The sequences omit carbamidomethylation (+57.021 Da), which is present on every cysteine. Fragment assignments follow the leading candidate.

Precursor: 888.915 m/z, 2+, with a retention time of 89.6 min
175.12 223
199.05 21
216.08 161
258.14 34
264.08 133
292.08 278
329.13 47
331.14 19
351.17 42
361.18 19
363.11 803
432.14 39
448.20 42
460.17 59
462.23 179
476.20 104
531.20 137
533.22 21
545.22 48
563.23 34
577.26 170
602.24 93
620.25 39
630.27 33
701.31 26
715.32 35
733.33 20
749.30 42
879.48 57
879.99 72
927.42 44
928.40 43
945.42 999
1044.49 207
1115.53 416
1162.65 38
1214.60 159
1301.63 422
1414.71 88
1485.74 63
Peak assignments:
175.12	y1
258.14	internal-SVA
264.08	a2
292.08	b2
361.18	y3
363.11	b3
448.20	a4
462.23	y4
476.20	b4
545.22	b5-H2O
563.23	b5
577.26	y5
715.32	b7-H2O
733.33	b7
749.30	y7
927.42	y9-H2O
928.40	y9-NH3
945.42	y9
1044.49	y10
1115.53	y11
1214.60	y12
1301.63	y13
1414.71	y14
1485.74	y15
Top candidate: CMAISVAVPVGDDTADR
P(correct): 99%
Other candidates: nothing close
Elemental formula: C72H121N21O27S2
Theoretical neutral mass: 1775.8182 Da
Explained intensity: 84%
Protein: methylmalonate-semialdehyde dehydrogenase (CoA acylating) (mmsA, Q5LRC6)
Organism: Ruegeria pomeroyi
Order taken from the database: C1-M2, P9-V10, G11-D12, A15-D16

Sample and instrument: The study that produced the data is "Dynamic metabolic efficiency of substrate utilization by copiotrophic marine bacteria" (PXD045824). Species in the dataset: Alteromonas macleodii and Ruegeria pomeroyi DSS-3. Sample conditions: strain: DSS-3; material: cells; medium: acetate. The digest was prepared with trypsin. The instrument used was Orbitrap Fusion.